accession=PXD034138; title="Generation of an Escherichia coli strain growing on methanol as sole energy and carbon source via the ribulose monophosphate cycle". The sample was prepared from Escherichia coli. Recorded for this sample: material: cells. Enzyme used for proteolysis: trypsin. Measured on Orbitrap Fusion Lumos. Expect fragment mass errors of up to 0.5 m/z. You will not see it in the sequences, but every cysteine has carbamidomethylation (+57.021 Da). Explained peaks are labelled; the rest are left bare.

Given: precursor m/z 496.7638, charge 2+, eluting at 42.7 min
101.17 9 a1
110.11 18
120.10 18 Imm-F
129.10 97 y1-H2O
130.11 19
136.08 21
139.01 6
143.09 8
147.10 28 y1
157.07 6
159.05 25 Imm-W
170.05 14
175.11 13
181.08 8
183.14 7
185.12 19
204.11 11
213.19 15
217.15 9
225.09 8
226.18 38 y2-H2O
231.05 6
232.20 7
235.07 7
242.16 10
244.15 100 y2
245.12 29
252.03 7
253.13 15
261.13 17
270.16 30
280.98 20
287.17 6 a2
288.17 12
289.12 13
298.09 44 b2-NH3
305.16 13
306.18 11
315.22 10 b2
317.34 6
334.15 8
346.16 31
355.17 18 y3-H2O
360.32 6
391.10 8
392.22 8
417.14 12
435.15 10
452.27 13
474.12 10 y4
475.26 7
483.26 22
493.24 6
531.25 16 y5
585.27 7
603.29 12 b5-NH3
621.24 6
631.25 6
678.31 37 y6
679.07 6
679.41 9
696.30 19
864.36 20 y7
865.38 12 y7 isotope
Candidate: KWFGTEPK
P(correct): 0.99
Alternatives: none
PTMs: none
Elemental formula: C48H69N11O12
Mass error: +0.3 ppm
Explained intensity: 47%
Bond coverage: 6 of 7
Protein match: Glutamine-binding periplasmic protein (glnH, P0AEQ5)
Protein's organism: Escherichia coli
Precursor neutral mass: 991.513 Da